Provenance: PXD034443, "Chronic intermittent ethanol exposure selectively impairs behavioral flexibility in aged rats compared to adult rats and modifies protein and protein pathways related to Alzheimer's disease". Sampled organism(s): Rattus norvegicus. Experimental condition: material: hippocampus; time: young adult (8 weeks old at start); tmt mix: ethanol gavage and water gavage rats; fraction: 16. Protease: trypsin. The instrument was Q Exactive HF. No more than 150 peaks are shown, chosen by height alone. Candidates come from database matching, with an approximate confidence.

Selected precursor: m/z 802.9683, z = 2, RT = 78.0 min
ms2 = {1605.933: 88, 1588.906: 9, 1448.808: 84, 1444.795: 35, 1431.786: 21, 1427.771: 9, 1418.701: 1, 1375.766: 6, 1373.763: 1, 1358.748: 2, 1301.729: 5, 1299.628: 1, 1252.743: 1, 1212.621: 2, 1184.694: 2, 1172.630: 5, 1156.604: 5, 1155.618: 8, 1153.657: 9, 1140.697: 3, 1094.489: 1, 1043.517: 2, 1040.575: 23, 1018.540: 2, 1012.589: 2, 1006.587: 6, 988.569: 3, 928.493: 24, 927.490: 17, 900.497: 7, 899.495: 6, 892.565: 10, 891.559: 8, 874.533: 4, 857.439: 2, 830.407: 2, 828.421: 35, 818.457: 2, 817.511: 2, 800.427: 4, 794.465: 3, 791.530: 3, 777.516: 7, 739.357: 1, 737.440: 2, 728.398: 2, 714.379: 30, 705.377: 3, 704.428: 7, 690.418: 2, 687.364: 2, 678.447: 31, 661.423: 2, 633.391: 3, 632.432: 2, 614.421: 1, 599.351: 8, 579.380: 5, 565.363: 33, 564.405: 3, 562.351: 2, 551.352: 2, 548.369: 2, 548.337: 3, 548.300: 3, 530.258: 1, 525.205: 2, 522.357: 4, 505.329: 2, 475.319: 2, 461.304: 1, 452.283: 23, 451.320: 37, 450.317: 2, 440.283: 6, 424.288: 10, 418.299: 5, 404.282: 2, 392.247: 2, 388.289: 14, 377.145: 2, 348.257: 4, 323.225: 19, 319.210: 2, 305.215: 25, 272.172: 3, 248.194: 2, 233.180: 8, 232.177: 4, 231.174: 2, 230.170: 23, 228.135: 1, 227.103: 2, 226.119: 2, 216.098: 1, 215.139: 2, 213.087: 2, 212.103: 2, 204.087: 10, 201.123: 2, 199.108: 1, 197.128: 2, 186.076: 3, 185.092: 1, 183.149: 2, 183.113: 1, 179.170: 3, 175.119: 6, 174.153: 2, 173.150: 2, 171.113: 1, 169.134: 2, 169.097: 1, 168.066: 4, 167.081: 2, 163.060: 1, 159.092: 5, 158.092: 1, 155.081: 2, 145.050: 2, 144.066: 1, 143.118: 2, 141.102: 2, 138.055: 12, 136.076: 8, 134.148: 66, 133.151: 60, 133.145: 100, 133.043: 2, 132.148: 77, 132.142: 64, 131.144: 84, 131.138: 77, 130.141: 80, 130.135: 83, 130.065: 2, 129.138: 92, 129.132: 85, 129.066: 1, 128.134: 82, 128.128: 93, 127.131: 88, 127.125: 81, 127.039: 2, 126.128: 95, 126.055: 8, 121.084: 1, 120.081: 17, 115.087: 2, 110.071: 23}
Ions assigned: y1 451.320; y2 565.363; y3 678.447; y4 777.516; y5 891.559; y6 1006.587; y7 1153.657; b1 452.283; b2 599.351; b3 714.379; b4 828.421; b5 927.490; b6 1040.575; y2-NH3 548.337; y3-NH3 661.423; y5-NH3 874.533; y6-H2O 988.569; a1 424.288; a4 800.427; a5 899.495; int(FDN) 377.145; imm. F 120.081; cleaved tag 305.215; reporter ion 126.128; reporter ion 127.125; reporter ion 127.131; reporter ion 128.128; reporter ion 128.134; reporter ion 129.132; reporter ion 129.138; reporter ion 130.135; reporter ion 130.141; reporter ion 131.138; reporter ion 131.144; reporter ion 132.142; reporter ion 132.148; reporter ion 133.145; reporter ion 133.151; reporter ion 134.148; imm. F M+1 121.084; a5 M+1 900.497
First choice: [+304.2071]-FFDNVINK[+304.2071]
Posterior probability: 99%
Molecular formula: C63[13C]14H119N13[15N]4O19
Precursor error: +0.1 ppm
Intensity explained: 73%
Bond coverage: 7 of 7
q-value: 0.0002
Order not shown by the fragments: none